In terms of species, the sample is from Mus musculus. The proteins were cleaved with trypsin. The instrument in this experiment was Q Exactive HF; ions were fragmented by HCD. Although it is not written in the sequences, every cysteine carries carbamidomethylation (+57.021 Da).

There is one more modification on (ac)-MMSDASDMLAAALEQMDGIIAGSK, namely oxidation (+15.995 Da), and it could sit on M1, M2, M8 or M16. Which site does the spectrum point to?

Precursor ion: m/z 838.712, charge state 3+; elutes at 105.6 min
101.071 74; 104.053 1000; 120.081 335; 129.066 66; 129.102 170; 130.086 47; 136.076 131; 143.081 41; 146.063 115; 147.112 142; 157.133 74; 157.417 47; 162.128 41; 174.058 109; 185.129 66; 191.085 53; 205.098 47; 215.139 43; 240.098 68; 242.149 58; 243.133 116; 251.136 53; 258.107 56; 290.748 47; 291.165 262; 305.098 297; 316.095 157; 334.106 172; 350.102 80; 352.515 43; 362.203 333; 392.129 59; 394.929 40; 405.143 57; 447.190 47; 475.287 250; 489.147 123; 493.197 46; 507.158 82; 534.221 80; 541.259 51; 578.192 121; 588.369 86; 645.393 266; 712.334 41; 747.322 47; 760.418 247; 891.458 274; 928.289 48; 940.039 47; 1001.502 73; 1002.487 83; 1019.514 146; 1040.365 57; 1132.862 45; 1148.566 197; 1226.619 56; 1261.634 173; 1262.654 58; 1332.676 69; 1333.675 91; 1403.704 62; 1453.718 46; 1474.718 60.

b2 at 305.098, b4 at 507.158 and b5 at 578.192 can be matched with the modification on M8, but not with it on M2. b1 at 174.058, b2 at 305.098 and b5 at 578.192: consistent with M8, not with M1. Judged by y9 at 891.458, y11 at 1148.566 and y12 at 1261.634, the fit is to M8 and not to M16. The site is M8, that is, (ac)-MMSDASDM(ox)LAAALEQMDGIIAGSK.

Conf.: 99%
Matched peaks:
101.071	imm Q
104.053	imm M
129.066	internal AG
129.102	y1-18
130.086	y1-17
143.081	internal AA
146.063	a1
147.112	y1
157.133	internal LA-28
174.058	b1
185.129	internal LA
215.139	internal LE-28
240.098	internal EQ-18
242.149	internal IAG
243.133	internal LE
258.107	internal EQ
291.165	y3
305.098	b2
316.095	internal MSD-18
334.106	internal MSD
350.102	internal SDM(ox)
362.203	y4
392.129	b3
405.143	internal MSDA
447.190	internal DM(ox)LA
475.287	y5
489.147	b4-18
507.158	b4
578.192	b5
588.369	y6
645.393	y7
760.418	y8
891.458	y9
1001.502	y10-18
1002.487	y10-17
1019.514	y10
1040.365	b9
1148.566	y11
1261.634	y12
1332.676	y13
1333.675	y13 iso1
1403.704	y14